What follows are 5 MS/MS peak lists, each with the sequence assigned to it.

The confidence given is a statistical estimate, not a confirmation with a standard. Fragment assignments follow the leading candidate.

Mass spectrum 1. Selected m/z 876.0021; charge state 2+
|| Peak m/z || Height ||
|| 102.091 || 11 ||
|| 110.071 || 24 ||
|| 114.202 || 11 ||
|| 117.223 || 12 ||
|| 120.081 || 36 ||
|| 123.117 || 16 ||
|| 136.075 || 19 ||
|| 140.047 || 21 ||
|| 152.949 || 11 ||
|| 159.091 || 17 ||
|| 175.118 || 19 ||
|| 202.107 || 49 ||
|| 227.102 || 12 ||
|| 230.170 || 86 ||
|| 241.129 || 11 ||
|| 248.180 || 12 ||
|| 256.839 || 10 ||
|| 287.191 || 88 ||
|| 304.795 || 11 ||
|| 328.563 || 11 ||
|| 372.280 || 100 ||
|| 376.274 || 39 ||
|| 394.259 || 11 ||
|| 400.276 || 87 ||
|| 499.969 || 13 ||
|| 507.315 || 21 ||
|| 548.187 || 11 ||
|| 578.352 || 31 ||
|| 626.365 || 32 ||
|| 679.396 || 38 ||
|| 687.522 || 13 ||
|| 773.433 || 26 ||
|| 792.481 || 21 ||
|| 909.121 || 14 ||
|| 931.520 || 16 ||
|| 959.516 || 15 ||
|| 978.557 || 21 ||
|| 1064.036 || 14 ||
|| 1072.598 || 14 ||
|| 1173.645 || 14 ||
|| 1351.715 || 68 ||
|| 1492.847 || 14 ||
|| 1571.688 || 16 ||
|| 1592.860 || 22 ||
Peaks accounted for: 376.274 y(1), 507.315 y(2), 578.352 y(3), 679.396 y(4), 792.481 y(5), 978.557 y(6), 1351.715 y(9), 287.191 b(1), 400.276 b(2), 626.365 b(4), 773.433 b(5), 959.516 b(6), 1072.598 b(7), 1173.645 b(8), 372.280 a(2), 931.520 a(6), 227.102 int(PE), 120.081 imm. F, 159.091 imm. W, 230.170 tag ion
Assignment: [+229.1629]-GIPEFWLTAMK[+229.1629]
Est. probability: 99%
Share of listed intensity explained: 68%

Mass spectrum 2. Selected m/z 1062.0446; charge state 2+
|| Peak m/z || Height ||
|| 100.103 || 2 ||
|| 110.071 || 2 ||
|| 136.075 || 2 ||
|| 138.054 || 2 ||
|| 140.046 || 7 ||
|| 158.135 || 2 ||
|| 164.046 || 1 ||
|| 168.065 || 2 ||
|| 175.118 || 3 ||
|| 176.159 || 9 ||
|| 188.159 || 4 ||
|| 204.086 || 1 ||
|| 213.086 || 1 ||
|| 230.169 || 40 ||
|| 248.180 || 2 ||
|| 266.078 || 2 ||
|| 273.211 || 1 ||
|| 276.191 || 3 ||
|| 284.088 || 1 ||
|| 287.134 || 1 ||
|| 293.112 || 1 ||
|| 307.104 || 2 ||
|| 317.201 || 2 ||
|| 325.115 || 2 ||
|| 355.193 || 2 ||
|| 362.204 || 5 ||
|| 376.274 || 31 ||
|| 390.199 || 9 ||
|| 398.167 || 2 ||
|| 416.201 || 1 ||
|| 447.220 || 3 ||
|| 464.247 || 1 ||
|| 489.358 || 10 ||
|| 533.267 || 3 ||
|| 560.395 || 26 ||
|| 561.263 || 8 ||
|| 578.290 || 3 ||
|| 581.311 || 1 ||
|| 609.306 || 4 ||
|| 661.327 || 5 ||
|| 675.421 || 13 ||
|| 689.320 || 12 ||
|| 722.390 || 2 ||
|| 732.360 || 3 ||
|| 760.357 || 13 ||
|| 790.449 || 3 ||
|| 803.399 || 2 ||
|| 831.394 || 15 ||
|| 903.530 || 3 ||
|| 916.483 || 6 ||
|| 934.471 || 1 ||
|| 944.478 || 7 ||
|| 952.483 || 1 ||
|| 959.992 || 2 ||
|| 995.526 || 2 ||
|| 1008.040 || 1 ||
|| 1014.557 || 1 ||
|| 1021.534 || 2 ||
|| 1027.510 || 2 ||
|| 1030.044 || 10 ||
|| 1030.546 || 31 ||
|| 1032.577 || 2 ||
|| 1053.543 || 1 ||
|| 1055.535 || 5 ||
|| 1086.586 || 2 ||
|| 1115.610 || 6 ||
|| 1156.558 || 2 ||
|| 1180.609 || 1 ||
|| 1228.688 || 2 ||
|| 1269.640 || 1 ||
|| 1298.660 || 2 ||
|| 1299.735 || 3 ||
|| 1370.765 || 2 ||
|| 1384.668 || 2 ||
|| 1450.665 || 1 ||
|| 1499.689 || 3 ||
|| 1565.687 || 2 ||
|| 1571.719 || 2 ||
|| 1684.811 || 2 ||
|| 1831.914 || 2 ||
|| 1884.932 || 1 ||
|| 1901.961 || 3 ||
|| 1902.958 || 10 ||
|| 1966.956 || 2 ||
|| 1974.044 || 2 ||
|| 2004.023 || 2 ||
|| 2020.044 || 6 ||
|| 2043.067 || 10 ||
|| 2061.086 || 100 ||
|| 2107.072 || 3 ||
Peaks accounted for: 376.274 y(1), 489.358 y(2), 560.395 y(3), 675.421 y(4), 790.449 y(5), 903.530 y(6), 1032.577 y(7), 390.199 b(1), 447.220 b(2), 561.263 b(3), 689.320 b(4), 760.357 b(5), 831.394 b(6), 944.478 b(7), 1014.557 y(7)-H2O, 1115.610 y(8)-CH4SO, 1228.688 y(9)-CH4SO, 1299.735 y(10)-CH4SO, 1370.765 y(11)-CH4SO, 1027.510 b(8)-CH4SO, 1156.558 b(9)-CH4SO, 1269.640 b(10)-CH4SO, 1384.668 b(11)-CH4SO, 1499.689 b(12)-CH4SO, 362.204 a(1), 533.267 a(3), 661.327 a(4), 732.360 a(5), 803.399 a(6), 916.483 a(7), 1030.044 precursor-CH4SO++, 230.169 tag ion
Assignment: [+229.1629]-C[+57.0215]GNQAAIM[+15.9949]ELDDALK[+229.1629]
Est. probability: 99%
Share of listed intensity explained: 48%

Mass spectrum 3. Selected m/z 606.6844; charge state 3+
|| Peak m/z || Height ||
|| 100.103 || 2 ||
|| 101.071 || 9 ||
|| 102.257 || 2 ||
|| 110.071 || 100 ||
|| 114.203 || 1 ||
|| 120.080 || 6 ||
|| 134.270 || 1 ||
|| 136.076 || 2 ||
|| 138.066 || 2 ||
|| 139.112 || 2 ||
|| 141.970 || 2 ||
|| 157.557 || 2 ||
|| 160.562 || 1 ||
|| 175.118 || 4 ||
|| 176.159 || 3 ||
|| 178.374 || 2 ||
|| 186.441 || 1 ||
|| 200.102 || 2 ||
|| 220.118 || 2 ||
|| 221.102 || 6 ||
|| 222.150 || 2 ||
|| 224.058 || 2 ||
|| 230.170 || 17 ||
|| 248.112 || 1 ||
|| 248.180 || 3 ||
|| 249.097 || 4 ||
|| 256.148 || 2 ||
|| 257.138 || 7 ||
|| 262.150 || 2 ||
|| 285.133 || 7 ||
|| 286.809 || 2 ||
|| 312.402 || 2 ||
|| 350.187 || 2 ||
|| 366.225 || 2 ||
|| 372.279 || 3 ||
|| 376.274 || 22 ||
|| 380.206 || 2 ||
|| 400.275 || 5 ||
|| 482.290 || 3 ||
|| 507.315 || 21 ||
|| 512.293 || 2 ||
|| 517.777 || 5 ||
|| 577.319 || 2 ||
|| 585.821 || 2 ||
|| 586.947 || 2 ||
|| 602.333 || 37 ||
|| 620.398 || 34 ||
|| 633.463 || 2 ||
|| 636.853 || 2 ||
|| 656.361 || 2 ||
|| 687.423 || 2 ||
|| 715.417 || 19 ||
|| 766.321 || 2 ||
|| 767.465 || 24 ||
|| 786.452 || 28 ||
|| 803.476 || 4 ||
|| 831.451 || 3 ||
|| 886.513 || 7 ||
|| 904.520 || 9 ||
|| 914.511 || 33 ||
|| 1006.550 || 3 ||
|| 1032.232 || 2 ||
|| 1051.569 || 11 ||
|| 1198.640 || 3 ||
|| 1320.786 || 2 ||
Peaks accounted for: 376.274 y(1), 507.315 y(2), 620.398 y(3), 767.465 y(4), 904.520 y(5), 400.275 b(2), 602.333 b(4), 715.417 b(5), 786.452 b(6), 914.511 b(7), 1051.569 b(8), 1198.640 b(9), 656.361 b(10)++, 517.777 b(8)-NH3++, 372.279 a(2), 687.423 a(5), 886.513 a(7), 200.102 int(AQ), 257.138 int(HF-CO), 285.133 int(HF), 101.071 imm. Q, 110.071 imm. H, 120.080 imm. F, 230.170 tag ion
Assignment: [+229.1629]-GISDLAQHFLMK[+229.1629]
Est. probability: 99%
Share of listed intensity explained: 82%

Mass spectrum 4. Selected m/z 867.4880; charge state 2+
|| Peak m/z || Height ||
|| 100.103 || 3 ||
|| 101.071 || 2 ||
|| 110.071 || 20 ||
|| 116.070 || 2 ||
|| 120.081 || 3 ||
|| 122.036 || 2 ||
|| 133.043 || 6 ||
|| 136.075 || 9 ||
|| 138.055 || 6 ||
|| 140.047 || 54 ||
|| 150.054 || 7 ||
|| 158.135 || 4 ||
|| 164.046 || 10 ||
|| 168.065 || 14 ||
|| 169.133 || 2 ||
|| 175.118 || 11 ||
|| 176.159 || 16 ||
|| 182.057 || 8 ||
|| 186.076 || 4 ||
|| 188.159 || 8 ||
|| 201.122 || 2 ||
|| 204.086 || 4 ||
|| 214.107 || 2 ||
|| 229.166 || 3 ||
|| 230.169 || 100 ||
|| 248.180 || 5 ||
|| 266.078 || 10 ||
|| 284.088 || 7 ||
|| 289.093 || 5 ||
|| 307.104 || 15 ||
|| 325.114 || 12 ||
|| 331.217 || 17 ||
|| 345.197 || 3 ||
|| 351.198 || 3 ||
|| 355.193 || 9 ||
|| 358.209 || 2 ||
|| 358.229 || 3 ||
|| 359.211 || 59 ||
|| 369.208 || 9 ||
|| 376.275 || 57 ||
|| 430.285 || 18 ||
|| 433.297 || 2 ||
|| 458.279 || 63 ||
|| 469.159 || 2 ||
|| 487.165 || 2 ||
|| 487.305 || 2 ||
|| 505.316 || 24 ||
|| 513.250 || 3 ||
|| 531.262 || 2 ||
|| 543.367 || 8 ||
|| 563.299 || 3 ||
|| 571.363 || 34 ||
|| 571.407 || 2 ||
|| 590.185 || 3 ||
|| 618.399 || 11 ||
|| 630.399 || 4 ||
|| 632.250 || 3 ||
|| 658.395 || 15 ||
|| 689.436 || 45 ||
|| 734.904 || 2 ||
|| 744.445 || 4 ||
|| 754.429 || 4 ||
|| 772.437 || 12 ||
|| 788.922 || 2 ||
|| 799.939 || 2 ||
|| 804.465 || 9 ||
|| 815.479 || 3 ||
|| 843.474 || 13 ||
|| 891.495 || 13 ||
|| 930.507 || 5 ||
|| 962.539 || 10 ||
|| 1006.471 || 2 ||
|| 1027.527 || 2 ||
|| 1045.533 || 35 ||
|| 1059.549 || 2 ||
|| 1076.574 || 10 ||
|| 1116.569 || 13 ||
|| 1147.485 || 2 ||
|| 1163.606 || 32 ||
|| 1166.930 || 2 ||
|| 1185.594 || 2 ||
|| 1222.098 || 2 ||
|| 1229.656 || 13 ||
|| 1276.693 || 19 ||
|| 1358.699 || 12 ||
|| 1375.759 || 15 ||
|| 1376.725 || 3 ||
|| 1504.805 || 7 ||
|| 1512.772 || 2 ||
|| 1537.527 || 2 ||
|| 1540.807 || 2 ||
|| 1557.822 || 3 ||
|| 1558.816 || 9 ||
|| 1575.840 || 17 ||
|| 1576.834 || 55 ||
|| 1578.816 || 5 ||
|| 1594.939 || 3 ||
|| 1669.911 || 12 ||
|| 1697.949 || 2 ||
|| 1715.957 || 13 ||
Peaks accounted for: 376.275 y(1), 505.316 y(2), 618.399 y(3), 689.436 y(4), 804.465 y(5), 891.495 y(6), 962.539 y(7), 1076.574 y(8), 1163.606 y(9), 1276.693 y(10), 1375.759 y(11), 359.211 b(1), 458.279 b(2), 571.363 b(3), 658.395 b(4), 772.437 b(5), 843.474 b(6), 930.507 b(7), 1045.533 b(8), 1116.569 b(9), 1229.656 b(10), 1358.699 b(11), 487.305 y(2)-H2O, 1059.549 y(8)-NH3, 754.429 b(5)-H2O, 1027.527 b(8)-H2O, 331.217 a(1), 430.285 a(2), 543.367 a(3), 630.399 a(4), 744.445 a(5), 815.479 a(6), 201.122 int(IS), 230.169 tag ion
Assignment: [+229.1629]-EVISNASDALEK[+229.1629]
Est. probability: 99%
Share of listed intensity explained: 60%

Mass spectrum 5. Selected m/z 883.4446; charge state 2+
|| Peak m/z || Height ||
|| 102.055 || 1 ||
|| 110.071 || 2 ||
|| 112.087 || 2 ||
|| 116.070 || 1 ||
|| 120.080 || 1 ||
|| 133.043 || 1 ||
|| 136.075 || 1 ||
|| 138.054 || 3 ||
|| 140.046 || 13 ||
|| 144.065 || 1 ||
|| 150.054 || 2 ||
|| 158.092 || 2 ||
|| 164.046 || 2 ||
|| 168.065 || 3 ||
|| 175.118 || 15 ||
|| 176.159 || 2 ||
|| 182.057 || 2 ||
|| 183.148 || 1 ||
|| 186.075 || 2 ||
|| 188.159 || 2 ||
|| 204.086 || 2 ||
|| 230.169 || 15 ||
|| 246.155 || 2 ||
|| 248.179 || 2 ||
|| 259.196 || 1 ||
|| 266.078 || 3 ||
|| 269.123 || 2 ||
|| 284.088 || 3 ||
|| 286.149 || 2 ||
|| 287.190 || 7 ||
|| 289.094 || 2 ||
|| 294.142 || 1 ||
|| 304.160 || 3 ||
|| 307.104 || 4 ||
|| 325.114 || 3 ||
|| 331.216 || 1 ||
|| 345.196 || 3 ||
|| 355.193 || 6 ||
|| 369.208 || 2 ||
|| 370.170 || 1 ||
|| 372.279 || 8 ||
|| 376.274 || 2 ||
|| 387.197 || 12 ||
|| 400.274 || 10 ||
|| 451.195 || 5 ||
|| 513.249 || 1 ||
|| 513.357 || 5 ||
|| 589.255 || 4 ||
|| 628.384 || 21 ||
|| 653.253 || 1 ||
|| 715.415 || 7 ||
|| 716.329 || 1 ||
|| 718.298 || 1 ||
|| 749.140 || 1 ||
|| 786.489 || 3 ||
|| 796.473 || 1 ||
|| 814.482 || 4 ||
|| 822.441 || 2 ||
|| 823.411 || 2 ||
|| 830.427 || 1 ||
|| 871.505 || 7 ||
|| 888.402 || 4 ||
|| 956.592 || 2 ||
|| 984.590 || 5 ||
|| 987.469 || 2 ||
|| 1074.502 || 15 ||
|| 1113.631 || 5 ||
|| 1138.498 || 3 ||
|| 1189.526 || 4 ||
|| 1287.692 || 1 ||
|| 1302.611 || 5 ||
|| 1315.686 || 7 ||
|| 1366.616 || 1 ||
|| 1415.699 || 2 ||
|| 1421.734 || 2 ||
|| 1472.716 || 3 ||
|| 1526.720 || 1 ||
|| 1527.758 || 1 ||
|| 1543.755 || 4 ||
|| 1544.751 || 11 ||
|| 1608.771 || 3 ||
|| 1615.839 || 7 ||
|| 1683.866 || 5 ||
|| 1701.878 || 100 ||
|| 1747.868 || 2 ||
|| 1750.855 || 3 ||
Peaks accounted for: 175.118 y(1), 304.160 y(2), 451.195 y(3), 653.253 y(5), 1138.498 y(10), 1366.616 y(12), 287.190 b(1), 400.274 b(2), 513.357 b(3), 628.384 b(4), 715.415 b(5), 814.482 b(6), 871.505 b(7), 984.590 b(8), 1113.631 b(9), 1315.686 b(11), 158.092 y(1)-NH3, 286.149 y(2)-H2O, 387.197 y(3)-CH4SO, 589.255 y(5)-CH4SO, 718.298 y(6)-CH4SO, 888.402 y(8)-CH4SO, 987.469 y(9)-CH4SO, 1074.502 y(10)-CH4SO, 1189.526 y(11)-CH4SO, 1302.611 y(12)-CH4SO, 1415.699 y(13)-CH4SO, 796.473 b(6)-H2O, 1527.758 b(13)-CH4SO, 259.196 a(1), 372.279 a(2), 786.489 a(6), 956.592 a(8), 1287.692 a(11), 102.055 imm. E, 112.087 imm. R-NH3, 230.169 tag ion
Assignment: [+229.1629]-GILDSVGIESDM[+15.9949]ER
Est. probability: 99%
Share of listed intensity explained: 46%

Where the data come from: Organism(s): Nematostella vectensis. The peptides come from proteins digested with trypsin. Tandem mass spectra were obtained on Q Exactive.